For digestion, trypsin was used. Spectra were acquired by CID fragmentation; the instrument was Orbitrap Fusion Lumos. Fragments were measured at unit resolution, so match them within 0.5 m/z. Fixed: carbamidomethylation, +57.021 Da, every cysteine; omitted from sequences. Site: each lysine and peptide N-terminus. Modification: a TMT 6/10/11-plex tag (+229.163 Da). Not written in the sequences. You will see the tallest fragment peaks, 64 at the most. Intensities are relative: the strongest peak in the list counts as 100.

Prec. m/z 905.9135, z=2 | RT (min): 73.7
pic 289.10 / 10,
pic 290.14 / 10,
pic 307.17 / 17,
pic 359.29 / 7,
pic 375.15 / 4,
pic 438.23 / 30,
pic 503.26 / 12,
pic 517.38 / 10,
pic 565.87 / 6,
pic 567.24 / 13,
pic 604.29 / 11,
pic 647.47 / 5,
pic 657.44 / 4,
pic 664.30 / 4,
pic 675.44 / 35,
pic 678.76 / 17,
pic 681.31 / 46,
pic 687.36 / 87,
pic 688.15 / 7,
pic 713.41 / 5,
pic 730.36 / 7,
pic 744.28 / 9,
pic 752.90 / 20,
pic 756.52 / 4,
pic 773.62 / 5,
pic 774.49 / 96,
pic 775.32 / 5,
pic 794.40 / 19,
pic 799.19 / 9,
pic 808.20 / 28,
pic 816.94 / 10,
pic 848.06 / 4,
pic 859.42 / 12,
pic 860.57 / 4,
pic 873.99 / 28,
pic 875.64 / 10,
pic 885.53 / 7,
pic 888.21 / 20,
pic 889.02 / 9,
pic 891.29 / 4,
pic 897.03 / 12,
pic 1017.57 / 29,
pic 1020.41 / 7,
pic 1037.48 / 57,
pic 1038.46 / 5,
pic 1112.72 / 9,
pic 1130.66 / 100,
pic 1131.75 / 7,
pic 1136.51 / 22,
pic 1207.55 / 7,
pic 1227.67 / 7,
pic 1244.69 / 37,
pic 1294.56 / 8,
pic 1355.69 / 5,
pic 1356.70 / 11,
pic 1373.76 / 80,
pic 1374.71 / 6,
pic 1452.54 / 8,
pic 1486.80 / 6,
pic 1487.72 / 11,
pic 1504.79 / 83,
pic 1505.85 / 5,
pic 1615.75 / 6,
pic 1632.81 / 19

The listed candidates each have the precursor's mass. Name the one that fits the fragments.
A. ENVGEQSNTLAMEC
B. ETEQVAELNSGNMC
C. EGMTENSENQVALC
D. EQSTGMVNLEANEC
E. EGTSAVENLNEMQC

Result: E, EGTSAVENLNEMQC. b and y ions with a match: 3 for A, 3 for B, 4 for C, 5 for D and 21 for E.

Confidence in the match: 0.99
Fragment annotation: {"307.17": "y2", "438.23": "y3", "567.24": "y4", "681.31": "y5", "794.40": "y6", "1037.48": "y8", "1136.51": "y9", "1207.55": "y10", "1294.56": "y11", "1452.54": "y13", "359.29": "b1", "517.38": "b3", "604.29": "b4", "675.44": "b5", "774.49": "b6", "1017.57": "b8", "1130.66": "b9", "1244.69": "b10", "1373.76": "b11", "1504.79": "b12", "1632.81": "b13", "289.10": "y2-H2O", "290.14": "y2-NH3", "664.30": "y5-NH3", "1020.41": "y8-NH3", "657.44": "b5-H2O", "756.52": "b6-H2O", "885.53": "b7-H2O", "1112.72": "b9-H2O", "1227.67": "b10-NH3", "1355.69": "b11-H2O", "1356.70": "b11-NH3", "1486.80": "b12-H2O", "1487.72": "b12-NH3", "1615.75": "b13-NH3", "647.47": "a5", "897.03": "p-H2O^2+", "775.32": "b6 isotope", "1038.46": "y8 isotope", "1131.75": "b9 isotope", "1374.71": "b11 isotope", "1505.85": "b12 isotope"}